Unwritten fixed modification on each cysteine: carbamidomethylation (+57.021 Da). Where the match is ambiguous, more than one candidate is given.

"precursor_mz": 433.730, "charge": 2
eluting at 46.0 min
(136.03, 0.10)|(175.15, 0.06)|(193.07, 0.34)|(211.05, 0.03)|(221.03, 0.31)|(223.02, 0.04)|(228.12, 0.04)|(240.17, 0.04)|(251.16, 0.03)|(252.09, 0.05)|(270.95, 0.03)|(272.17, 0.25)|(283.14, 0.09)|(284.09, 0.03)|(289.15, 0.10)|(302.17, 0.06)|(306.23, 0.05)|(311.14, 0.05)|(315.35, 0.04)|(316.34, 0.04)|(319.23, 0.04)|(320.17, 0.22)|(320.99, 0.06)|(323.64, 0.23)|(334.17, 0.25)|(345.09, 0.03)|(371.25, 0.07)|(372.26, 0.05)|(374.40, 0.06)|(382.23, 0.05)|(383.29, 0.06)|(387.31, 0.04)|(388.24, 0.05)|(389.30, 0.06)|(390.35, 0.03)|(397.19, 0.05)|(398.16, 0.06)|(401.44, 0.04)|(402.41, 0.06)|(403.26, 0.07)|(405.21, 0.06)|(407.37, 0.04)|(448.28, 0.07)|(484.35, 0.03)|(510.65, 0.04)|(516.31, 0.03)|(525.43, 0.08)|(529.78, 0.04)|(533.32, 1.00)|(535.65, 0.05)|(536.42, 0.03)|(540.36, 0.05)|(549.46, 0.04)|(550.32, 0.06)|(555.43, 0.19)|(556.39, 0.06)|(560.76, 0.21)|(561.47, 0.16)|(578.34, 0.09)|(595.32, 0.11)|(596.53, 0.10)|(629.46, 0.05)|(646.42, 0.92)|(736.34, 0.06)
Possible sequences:
  GYLNFPR - 99%
Modifications: none; Chemical formula: C41H59N11O10; Monoisotopic mass: 865.4446 Da; Cleavages seen: 5 of 6; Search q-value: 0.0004; Species: Saccharomyces cerevisiae; Precursor neutral mass: 865.445 Da; Order taken from the database: G1-Y2
Annotation:
mz,ion
175.15,y1 +R
272.17,y2 +P
533.32,y4 +NF
646.42,y5 +L
323.64,y5++
221.03,b2 +GY
334.17,b3 +L
448.28,b4 +N
595.32,b5 +F
516.31,y4-NH3
578.34,b5-NH3
193.07,a2
306.23,a3
136.03,immonium Y

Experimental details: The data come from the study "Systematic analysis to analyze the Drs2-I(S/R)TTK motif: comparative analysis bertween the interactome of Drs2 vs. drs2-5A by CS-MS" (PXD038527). Material from Saccharomyces cerevisiae was analysed. Conditions of this sample: material: cells; treatment: DSSO crosslinking 2.5 mM; extract: GFP-Trap pull-down. Proteins were proteolysed with trypsin. Precursors were fragmented using CID; instrument: LTQ Orbitrap Velos. Fragment m/z values are accurate only to about 0.5.